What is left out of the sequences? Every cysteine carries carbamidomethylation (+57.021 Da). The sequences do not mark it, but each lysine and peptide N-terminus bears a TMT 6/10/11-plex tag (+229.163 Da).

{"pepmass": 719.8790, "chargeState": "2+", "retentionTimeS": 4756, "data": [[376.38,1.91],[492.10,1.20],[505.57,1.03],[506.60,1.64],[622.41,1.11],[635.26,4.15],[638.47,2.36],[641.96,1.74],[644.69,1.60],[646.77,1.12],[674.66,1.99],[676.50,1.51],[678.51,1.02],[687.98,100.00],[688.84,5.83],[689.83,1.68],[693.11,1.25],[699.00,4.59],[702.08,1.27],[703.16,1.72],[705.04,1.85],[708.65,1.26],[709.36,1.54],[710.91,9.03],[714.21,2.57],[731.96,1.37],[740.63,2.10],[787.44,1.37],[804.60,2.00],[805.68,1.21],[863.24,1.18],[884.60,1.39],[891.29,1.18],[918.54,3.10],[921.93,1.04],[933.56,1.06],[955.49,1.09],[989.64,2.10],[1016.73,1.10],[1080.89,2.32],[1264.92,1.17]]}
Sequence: EFEGLLAQM[Oxidation]R
Probability: 0.90
Modifications: oxidation on M9
Monoisotopic mass: 1437.7489 Da
Matched intensity: 12%
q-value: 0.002
Source protein: LIM and calponin homology domains-containing protein 1 (Limch1, Q3UH68)
Taxon: Mus musculus
Order not shown by the fragments: F2-E3, G4-L6, Q8-R10
Matched peaks: 710.91 -> parent-H2O++, 635.26 -> b3, 918.54 -> b6, 1080.89 -> y9, 989.64 -> b7

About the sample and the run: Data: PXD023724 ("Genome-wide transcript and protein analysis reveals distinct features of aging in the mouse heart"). The material is from Mus musculus. The sample: strain: Diversity Outbred; material: heart; mixed in run: 10 mice of ages 6, 12 and 18 months, both sexes. Enzyme: trypsin. Instrument = Orbitrap Fusion; fragmentation = CID. Fragment tolerance: 0.5 m/z.